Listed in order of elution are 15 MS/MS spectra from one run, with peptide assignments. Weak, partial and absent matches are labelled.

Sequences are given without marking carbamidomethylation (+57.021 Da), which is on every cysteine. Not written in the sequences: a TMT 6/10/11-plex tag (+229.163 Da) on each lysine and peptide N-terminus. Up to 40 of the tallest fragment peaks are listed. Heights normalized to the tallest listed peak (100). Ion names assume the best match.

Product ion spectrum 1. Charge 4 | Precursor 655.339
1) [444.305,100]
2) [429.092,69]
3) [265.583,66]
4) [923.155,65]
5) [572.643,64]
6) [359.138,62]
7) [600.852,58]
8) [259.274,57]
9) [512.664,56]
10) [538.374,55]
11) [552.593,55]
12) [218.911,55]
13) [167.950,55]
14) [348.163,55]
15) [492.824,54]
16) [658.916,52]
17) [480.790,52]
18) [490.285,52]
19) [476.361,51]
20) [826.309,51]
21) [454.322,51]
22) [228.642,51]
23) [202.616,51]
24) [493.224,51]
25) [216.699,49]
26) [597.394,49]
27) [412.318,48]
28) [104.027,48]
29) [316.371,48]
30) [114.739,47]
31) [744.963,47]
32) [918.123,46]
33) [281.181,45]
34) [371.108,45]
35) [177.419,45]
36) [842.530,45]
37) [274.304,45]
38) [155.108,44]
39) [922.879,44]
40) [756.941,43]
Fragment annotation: -
Proposed peptides: no peptide assigned

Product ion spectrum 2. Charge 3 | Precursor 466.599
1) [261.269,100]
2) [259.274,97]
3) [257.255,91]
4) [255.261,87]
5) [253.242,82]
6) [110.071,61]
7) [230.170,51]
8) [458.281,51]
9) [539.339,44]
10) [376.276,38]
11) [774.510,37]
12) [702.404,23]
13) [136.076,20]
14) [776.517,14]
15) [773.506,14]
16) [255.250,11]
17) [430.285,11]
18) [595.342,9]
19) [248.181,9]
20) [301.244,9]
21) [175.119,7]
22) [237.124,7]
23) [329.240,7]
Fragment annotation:
m/z 110.071: imm. H
m/z 136.076: imm. Y
m/z 230.170: intact tag
m/z 301.244: a1
m/z 329.240: b1
m/z 376.276: y1
m/z 430.285: a2
m/z 458.281: b2
m/z 539.339: y2
m/z 595.342: b3
m/z 702.404: y3
Proposed peptides:
#1 VEHTYYK, probability 95%
Monoisotopic mass: 1396.7756 Da
Backbone bonds with an ion: 6 of 6

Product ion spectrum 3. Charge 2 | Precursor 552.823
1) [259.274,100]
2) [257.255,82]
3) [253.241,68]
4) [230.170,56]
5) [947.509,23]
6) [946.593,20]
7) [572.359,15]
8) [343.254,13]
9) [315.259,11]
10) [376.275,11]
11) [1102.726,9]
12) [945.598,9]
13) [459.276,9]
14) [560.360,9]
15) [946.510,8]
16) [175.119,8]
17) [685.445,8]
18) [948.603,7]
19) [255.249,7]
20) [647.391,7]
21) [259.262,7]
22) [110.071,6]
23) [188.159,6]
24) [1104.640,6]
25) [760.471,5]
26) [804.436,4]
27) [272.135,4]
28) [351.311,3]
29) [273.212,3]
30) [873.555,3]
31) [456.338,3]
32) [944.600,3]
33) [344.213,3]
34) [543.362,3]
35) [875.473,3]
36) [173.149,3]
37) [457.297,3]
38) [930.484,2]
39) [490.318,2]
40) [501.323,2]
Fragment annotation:
m/z 175.119: y1
m/z 230.170: intact tag
m/z 272.135: y2-NH3
m/z 273.212: a1
m/z 459.276: b3
m/z 572.359: b4
m/z 685.445: b5
m/z 804.436: y7
m/z 1104.640: parent
Proposed peptides:
#1 ASALIMNR, probability 85%
#2 anything else, probability 15%
Monoisotopic mass: 1103.6324 Da
Backbone bonds with an ion: 5 of 7

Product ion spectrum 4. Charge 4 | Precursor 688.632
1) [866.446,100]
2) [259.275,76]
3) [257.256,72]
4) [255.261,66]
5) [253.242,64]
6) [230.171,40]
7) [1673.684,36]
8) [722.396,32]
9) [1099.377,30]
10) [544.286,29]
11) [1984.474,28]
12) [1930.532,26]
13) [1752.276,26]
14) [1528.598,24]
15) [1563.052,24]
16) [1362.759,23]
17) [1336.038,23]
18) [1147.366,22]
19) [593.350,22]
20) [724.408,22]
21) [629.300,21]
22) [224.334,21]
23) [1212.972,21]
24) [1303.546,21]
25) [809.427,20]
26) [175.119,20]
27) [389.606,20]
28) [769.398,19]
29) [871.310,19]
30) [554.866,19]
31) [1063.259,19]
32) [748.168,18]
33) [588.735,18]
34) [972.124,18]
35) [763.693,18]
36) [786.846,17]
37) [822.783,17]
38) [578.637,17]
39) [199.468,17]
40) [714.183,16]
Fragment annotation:
m/z 175.119: y1
m/z 230.171: intact tag
m/z 544.286: y5
m/z 593.350: b3
m/z 722.396: b4
m/z 769.398: y7
m/z 809.427: b5
m/z 866.446: y8
Proposed peptides:
#1 YTVESVARPTSRPIVPPQPANSR, probability 90%
Monoisotopic mass: 2750.5031 Da
Backbone bonds with an ion: 7 of 22

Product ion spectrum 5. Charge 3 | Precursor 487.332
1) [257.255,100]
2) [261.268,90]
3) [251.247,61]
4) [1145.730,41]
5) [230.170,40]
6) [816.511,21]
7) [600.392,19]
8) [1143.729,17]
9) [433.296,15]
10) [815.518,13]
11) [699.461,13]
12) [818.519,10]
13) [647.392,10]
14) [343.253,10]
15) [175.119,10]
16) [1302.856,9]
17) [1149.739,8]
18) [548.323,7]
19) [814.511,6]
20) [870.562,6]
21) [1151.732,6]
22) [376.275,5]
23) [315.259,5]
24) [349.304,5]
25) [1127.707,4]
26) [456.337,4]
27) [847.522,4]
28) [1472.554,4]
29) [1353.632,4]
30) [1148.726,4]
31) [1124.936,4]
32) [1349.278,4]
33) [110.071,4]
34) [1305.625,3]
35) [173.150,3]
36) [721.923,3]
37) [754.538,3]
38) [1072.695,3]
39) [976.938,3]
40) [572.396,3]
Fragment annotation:
m/z 230.170: intact tag
m/z 315.259: a1
m/z 343.253: b1
m/z 376.275: y1
m/z 433.296: y2
m/z 456.337: b2
m/z 548.323: y3
m/z 647.392: y4
Proposed peptides:
#1 LIKVDGK, probability 90%
Monoisotopic mass: 1458.9742 Da
Backbone bonds with an ion: 6 of 6

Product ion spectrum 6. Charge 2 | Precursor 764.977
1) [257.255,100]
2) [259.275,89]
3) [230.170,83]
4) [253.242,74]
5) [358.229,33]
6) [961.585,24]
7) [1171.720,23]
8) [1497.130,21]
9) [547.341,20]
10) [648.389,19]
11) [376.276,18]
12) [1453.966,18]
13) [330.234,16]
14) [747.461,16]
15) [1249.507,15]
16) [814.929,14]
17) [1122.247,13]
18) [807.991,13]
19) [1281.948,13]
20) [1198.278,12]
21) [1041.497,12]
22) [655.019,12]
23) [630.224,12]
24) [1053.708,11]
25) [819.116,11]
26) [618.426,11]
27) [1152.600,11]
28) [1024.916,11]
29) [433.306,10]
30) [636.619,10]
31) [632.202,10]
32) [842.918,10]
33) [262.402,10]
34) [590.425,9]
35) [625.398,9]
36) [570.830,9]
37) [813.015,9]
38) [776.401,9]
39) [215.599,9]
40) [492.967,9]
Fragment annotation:
m/z 230.170: intact tag
m/z 330.234: a1
m/z 358.229: b1
m/z 376.276: y1
m/z 547.341: y3
m/z 648.389: y4
m/z 747.461: y5
m/z 961.585: y7
m/z 1171.720: y9
Proposed peptides:
#1 QPITLVTGNK, probability 90%
Monoisotopic mass: 1527.9390 Da
Backbone bonds with an ion: 6 of 9

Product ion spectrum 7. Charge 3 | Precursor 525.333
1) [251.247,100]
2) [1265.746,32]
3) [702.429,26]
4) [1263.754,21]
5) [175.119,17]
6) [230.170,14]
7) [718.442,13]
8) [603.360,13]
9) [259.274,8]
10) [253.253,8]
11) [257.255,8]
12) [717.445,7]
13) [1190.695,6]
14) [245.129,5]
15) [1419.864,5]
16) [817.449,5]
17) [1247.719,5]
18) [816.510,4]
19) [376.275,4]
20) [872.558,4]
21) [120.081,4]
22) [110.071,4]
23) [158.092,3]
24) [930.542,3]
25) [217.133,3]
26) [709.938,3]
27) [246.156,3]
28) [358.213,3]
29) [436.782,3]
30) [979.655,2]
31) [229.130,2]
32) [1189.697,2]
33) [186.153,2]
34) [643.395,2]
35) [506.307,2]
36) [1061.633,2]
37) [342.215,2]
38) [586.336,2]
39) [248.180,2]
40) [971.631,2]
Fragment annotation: -
Proposed peptides: no confident match

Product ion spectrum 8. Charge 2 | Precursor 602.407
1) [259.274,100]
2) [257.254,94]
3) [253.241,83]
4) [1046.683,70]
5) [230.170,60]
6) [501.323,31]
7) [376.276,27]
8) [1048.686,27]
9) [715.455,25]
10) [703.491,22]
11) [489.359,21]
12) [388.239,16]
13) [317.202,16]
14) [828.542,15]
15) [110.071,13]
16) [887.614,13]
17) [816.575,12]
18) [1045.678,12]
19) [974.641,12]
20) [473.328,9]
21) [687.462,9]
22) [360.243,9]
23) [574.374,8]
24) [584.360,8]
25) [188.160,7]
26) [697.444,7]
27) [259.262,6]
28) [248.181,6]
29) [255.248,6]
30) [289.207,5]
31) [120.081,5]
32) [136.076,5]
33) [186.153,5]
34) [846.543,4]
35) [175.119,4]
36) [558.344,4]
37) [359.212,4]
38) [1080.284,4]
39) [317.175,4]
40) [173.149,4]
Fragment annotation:
m/z 230.170: intact tag
m/z 289.207: a1
m/z 317.202: b1
m/z 360.243: a2
m/z 376.276: y1
m/z 388.239: b2
m/z 473.328: a3
m/z 489.359: y2
m/z 501.323: b3
m/z 584.360: b4-H2O
m/z 687.462: a5
m/z 697.444: b5-H2O
m/z 703.491: y4
m/z 715.455: b5
m/z 816.575: y5
m/z 828.542: b6
m/z 887.614: y6
Proposed peptides:
#1 SALTILK, probability 70%
#2 anything else, probability 30%

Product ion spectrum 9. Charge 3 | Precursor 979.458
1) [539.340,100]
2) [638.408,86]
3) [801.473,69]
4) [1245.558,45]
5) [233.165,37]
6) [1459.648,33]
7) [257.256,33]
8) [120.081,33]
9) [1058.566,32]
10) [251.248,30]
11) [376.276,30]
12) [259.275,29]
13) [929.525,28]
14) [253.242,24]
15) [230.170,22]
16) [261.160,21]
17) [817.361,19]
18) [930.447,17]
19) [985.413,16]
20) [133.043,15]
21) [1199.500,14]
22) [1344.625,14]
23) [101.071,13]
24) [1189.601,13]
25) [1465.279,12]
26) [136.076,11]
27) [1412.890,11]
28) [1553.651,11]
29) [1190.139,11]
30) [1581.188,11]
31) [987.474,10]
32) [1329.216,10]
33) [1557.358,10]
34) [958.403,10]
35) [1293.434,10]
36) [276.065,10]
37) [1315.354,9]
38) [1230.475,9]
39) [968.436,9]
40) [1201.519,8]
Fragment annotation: -
Proposed peptides: unidentified

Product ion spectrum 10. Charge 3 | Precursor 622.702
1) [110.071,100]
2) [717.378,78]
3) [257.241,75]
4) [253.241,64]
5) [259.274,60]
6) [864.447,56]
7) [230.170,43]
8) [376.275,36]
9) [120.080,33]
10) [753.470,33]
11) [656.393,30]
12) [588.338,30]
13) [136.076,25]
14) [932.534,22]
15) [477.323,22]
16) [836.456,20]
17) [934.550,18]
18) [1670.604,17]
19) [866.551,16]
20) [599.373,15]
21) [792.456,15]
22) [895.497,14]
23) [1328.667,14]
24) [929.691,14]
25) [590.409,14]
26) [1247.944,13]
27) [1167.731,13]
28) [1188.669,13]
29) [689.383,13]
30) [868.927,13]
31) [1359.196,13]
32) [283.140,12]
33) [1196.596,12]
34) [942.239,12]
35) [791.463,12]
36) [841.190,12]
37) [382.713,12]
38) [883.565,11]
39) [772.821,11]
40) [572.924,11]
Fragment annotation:
m/z 136.076: imm. Y
m/z 230.170: intact tag
m/z 376.275: y1
m/z 599.373: b4
m/z 656.393: b5
m/z 932.534: b7
m/z 934.550: y6
Proposed peptides:
#1 AGLQGYIPANYIK, probability 60%
#2 anything else, probability 40%
Probable co-eluting peptide: MINEFHIYLTK (3+), giving y2 477.323, b3 588.338, y3 590.409, b4 717.378, y4 753.470, b5 864.447, y5 866.551

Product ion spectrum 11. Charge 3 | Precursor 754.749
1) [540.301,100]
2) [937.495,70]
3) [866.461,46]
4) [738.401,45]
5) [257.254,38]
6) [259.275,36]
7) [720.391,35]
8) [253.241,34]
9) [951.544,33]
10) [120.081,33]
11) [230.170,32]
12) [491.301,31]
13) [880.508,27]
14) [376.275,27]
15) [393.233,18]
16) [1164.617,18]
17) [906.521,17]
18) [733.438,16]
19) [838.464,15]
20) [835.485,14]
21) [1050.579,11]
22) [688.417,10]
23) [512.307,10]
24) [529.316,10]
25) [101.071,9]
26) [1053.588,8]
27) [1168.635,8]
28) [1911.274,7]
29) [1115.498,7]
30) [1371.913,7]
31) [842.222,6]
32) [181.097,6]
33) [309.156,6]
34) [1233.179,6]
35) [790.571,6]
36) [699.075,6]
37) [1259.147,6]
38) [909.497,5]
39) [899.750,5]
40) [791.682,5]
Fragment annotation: -
Proposed peptides: unidentified

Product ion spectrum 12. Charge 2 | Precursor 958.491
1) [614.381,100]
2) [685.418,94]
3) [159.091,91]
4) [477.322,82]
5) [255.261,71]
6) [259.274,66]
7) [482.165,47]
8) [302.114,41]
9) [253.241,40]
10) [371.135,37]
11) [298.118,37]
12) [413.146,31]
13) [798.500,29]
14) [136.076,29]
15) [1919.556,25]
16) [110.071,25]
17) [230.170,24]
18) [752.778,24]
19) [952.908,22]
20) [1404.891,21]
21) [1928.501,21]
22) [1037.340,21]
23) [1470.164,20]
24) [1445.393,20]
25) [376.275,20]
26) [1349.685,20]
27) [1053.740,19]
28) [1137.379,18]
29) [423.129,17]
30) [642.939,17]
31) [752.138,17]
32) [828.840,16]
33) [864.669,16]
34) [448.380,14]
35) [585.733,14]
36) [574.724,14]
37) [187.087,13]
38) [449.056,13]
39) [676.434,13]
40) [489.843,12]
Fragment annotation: -
Proposed peptides: no peptide assigned

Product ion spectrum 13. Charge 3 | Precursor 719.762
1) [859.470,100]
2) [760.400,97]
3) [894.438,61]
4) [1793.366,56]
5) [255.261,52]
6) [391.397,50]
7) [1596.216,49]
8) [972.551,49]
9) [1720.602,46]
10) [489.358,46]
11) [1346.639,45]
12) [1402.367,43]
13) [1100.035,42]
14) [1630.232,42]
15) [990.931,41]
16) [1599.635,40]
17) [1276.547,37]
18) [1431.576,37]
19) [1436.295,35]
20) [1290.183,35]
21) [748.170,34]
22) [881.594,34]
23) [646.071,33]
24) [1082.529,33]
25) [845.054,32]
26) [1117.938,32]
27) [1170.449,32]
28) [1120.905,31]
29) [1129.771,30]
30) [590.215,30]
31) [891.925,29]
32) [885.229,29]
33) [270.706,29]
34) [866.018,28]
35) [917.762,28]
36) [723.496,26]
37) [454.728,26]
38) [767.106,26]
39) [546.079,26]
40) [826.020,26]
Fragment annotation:
m/z 489.358: y2
m/z 760.400: b5
m/z 859.470: b6
m/z 972.551: b7
Proposed peptides:
#1 NISSEVLVAIFEHLK, probability 45%
#2 anything else, probability 55%

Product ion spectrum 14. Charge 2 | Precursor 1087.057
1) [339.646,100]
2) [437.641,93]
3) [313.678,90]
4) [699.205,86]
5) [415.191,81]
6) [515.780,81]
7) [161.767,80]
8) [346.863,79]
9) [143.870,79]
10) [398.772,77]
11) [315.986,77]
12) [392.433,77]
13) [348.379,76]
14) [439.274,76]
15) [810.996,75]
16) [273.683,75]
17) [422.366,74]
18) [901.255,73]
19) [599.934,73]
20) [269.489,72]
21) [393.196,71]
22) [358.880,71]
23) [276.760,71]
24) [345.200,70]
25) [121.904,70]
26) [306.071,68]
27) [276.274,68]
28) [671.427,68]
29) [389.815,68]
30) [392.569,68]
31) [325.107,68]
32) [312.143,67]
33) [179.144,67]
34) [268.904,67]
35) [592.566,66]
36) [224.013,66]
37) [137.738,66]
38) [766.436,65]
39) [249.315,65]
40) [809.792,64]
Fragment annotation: -
Proposed peptides: unassigned

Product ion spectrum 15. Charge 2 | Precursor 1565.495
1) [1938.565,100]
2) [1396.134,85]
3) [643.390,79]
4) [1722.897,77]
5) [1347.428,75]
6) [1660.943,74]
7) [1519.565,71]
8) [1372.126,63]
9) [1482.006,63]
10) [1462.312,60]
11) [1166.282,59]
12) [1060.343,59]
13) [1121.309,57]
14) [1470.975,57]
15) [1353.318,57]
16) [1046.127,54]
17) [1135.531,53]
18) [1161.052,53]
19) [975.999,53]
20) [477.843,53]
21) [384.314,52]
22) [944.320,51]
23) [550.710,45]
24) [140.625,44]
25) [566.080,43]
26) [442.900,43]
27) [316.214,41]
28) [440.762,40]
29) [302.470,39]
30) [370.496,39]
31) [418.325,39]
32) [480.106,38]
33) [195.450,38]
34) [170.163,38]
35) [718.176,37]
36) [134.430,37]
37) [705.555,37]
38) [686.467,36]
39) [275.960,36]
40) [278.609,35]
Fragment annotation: -
Proposed peptides: no confident match

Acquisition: The biological material was derived from Mytilus galloprovincialis. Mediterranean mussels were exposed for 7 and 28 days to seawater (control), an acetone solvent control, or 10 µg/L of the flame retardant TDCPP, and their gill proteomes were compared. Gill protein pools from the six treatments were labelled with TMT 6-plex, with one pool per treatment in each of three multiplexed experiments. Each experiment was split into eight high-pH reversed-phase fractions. Recorded for this sample: run type: fraction series; material: gills; mixed conditions: control, solvent control (acetone) and TDCPP 10 µg/L at 7 and 28 days; extract: high pH reversed-phase peptide fraction; fraction: fraction 7. Proteins were subjected to digestion with trypsin. Recorded on LTQ Orbitrap Elite.